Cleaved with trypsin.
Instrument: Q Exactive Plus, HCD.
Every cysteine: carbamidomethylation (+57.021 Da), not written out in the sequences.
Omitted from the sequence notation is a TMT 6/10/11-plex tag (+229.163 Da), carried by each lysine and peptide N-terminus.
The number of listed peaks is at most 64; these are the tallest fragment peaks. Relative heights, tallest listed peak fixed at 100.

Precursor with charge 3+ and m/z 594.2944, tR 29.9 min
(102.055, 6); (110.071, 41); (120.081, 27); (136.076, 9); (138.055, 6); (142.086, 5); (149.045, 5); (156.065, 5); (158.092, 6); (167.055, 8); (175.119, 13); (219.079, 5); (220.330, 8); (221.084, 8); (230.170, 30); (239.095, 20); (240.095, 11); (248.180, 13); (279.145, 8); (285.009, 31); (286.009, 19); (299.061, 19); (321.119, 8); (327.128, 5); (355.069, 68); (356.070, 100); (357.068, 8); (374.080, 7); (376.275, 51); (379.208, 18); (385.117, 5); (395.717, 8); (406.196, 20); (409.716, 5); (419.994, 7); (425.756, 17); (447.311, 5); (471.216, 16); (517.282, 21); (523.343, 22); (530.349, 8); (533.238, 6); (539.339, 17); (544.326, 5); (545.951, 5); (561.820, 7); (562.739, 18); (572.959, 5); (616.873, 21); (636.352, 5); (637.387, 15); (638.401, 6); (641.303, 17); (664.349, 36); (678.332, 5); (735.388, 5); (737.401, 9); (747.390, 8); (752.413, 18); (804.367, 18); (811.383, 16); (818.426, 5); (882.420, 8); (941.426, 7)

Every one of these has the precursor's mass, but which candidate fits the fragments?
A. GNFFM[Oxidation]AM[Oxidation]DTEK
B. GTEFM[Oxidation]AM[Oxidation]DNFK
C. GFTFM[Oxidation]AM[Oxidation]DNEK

The answer is B. Count the b and y ions that match: 1 for A, 8 for B and 1 for C.

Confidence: very strong, 99%
Peak assignments: y1+ at 376.275, y2+ at 523.343, y3+ at 637.387, y4+ at 752.413, b3+ at 517.282, b4+ at 664.349, b5+ at 811.383, b6+ at 882.420, y4-NH3+ at 735.388, b5-CH4SO+ at 747.390, b6-CH4SO+ at 818.426, a4+ at 636.352, p-CH4SO+++ at 572.959, immonium E at 102.055, immonium F at 120.081, intact tag at 230.170